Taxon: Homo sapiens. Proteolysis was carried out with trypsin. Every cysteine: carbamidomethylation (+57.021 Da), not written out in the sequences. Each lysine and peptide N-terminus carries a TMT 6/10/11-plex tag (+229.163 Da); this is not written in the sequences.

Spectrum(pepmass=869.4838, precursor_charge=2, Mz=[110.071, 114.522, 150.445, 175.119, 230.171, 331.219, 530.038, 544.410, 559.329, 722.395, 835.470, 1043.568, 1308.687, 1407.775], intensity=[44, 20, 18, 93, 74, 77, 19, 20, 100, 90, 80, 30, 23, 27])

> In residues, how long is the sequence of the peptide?
A total of 13 residues.

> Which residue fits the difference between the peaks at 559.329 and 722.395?
The gap comes to 163.066. The residue that fits is tyrosine (Y), residue mass 163.063.

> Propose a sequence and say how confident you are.
TVEYLHAQGVVHR 99%

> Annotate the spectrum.
immonium H 110.07 | y1 175.12 | cleaved tag 230.17 | b1 331.22 | b3 559.33 | b4 722.40 | b5 835.47 | b7 1043.57 | y11 1308.69 | y12 1407.78

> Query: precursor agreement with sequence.
Error in ppm: +0.3 (calculated m/z 869.4835).

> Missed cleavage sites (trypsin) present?
No, none.

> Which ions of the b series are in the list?
b1, b3, b4, b5 and b7.

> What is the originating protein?
Ribosomal protein S6 kinase alpha-3 (RPS6KA3, P51812), residues 526 to 538.